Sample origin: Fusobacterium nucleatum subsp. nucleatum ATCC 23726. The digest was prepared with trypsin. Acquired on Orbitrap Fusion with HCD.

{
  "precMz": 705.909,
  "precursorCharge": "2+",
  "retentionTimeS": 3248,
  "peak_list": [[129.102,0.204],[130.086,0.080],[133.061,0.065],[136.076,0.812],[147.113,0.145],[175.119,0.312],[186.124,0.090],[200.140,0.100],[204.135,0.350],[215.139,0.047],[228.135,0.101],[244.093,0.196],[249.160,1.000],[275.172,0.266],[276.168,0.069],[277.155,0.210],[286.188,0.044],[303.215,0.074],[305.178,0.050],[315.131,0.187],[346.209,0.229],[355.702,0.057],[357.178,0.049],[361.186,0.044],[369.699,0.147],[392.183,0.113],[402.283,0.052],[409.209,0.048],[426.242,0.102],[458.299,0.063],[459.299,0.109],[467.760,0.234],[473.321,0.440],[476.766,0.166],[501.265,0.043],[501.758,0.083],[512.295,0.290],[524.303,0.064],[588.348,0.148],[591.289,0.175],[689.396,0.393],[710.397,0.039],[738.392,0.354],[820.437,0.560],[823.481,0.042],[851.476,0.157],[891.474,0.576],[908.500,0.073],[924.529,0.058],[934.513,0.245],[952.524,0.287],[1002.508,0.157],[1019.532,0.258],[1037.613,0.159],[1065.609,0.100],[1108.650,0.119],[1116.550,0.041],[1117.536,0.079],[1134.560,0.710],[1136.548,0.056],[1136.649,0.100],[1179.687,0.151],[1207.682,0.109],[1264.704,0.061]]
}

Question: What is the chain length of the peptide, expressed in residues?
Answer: It has 14 residues.

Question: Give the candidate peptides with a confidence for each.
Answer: RAVANPELTIAAGK (almost certain, 99%)

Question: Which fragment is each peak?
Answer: [(129.10, "y1-H2O"), (130.09, "y1-NH3"), (147.11, "y1"), (186.12, "y2-H2O"), (204.14, "y2"), (275.17, "y3"), (346.21, "y4"), (361.19, "b7-NH3++"), (369.70, "b7++"), (426.24, "b8++"), (459.30, "y5"), (467.76, "b9-H2O++"), (476.77, "b9++"), (512.30, "b5"), (524.30, "b10-H2O++"), (710.40, "a7"), (738.39, "b7"), (823.48, "a8"), (851.48, "b8"), (924.53, "a9"), (934.51, "b9-H2O"), (952.52, "b9"), (1037.61, "a10"), (1065.61, "b10"), (1108.65, "a11"), (1136.65, "b11"), (1179.69, "a12"), (1207.68, "b12"), (1264.70, "b13")]
Probable co-eluting peptide: YIDQAMTDAVKR (2+, m/z 705.85): y1 175.12, b2 277.16, y2 303.22, b3 392.18, y3 402.28, y4 473.32, y5 588.35, y6 689.40, y7 820.44, y8 891.47, y9 1019.53, y10 1134.56